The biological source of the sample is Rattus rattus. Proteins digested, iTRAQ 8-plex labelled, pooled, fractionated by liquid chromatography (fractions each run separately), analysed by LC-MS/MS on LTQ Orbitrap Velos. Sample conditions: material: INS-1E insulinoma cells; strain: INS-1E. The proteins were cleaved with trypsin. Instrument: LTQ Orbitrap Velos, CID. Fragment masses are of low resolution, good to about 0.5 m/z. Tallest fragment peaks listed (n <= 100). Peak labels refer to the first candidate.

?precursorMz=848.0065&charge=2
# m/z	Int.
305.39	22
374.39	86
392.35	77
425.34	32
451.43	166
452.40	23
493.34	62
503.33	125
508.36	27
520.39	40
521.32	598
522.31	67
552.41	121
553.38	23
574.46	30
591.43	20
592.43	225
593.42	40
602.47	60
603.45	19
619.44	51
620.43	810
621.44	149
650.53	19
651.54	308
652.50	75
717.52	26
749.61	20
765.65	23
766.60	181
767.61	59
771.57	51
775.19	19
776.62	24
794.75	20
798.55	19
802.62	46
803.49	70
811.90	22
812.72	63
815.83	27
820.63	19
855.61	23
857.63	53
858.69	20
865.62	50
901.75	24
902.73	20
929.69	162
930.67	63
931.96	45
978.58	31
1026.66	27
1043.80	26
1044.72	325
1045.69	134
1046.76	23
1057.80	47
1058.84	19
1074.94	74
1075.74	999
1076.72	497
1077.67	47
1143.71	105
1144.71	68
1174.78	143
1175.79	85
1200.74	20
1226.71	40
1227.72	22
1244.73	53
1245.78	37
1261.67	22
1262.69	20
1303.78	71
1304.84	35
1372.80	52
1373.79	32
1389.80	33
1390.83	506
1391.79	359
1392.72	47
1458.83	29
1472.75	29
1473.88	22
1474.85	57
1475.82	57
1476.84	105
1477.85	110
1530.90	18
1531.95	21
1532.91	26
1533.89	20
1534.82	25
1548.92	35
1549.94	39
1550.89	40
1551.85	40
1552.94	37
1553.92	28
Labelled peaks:
ion	m/z
y1+	451.43
y2+	552.41
y3+	651.54
y4+	766.60
y5+	865.62
y7+	1075.74
y8+	1174.78
y9+	1303.78
b1+	392.35
b2+	521.32
b3+	620.43
b4+	717.52
b6+	929.69
b7+	1044.72
b8+	1143.71
b9+	1244.73
y4-NH3+	749.61
y7-H2O+	1057.80
b2-H2O+	503.33
b3-H2O+	602.47
b7-H2O+	1026.66
b9-H2O+	1226.71
a2+	493.34
a3+	592.43
a5+	802.62
y1+ isotope	452.40
b2+ isotope	522.31
y2+ isotope	553.38
b3+ isotope	621.44
y4+ isotope	767.61
b6+ isotope	930.67
b7+ isotope	1045.69
y7-H2O+ isotope	1058.84
y7+ isotope	1076.72
b8+ isotope	1144.71
y8+ isotope	1175.79
b9-H2O+ isotope	1227.72
b9+ isotope	1245.78
y9+ isotope	1304.84
Proposed peptide: (itraq8)-SEVPLVDVTK(itraq8)
Chance of being right: 99%
Mods: an iTRAQ 8-plex tag on the N-terminus and an iTRAQ 8-plex tag on K10 | Elemental formula: C62[13C]14H131N17[15N]2O23 | Error: -5.4 ppm | Matched intensity: 67% | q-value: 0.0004 | Source protein: Unconventional myosin-Ib (Myo1b, Q05096) | Location: 1027-1036 | Precursor neutral mass: 1693.998 Da